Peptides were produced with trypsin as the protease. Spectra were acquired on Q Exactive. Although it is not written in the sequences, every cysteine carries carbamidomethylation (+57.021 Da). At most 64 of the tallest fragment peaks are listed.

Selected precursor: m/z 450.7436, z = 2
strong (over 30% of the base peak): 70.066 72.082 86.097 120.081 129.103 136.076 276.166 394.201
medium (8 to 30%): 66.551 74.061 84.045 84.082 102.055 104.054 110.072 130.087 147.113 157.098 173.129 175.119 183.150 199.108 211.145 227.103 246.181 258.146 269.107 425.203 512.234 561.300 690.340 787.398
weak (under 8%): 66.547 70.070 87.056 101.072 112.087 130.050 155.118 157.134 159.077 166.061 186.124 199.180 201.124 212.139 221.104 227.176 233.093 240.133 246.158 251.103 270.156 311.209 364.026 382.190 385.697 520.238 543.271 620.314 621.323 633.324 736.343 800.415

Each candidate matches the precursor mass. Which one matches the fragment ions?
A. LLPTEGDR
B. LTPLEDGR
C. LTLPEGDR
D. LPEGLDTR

Result: D, LPEGLDTR.

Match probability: 95%
Fragment matches:
| m/z | ion |
|---|---|
| 175.12 | y1 +R |
| 276.17 | y2 +T |
| 561.30 | y5 +GLD |
| 690.34 | y6 +E |
| 787.40 | y7 +P |
| 394.20 | y7++ |
| 211.15 | b2 +LP |
| 183.15 | a2 |
| 199.11 | internal PE-CO |
| 227.10 | internal PE |
| 512.23 | internal PEGLD |
| 70.07 | imm P |
| 74.06 | imm T |
| 84.05 | imm E-H2O |
| 86.10 | imm L/I |
| 102.06 | imm E |
| 112.09 | imm R-NH3 |